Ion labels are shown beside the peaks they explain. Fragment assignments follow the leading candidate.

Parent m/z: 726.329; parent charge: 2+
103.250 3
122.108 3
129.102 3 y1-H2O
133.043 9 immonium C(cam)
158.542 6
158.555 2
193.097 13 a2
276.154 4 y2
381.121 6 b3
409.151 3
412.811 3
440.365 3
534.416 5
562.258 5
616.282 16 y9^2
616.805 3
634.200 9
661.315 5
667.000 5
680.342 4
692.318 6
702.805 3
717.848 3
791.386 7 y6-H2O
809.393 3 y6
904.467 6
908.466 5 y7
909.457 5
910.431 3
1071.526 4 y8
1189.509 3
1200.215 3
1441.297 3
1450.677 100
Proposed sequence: GYC[Carbamidomethyl]YVEFKEEK (0.99)
Modifications: carbamidomethylation on C3; Elemental formula: C66H94N14O21S; Theoretical neutral mass: 1450.6439 Da; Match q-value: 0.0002; Protein: Spliceosome associated factor 3, U4/U6 recycling protein (SART3, Q15020); Residues: 747-757

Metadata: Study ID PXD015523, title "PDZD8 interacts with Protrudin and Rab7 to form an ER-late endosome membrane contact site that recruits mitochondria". The sample under study is from Homo sapiens. The study identifies interaction partners of the ER protein PDZD8 and of Protrudin (ZFYVE27) to characterise an ER–late endosome membrane contact site. Endogenous proteins were immunoprecipitated from crosslinked HCT116 cells with anti-PDZD8 or anti-Protrudin antibodies, or without antibody as control, in three biological replicates each, and analysed by label-free mass spectrometry. Experimental condition: strain: HCT116; material: cells; treatment: DSP crosslinking; extract: immunoprecipitation, on-bead tryptic digest. Proteins were subjected to digestion with trypsin. These spectra were measured on Q Exactive Plus. Charge deconvolution was applied to those fragments whose charge was readable.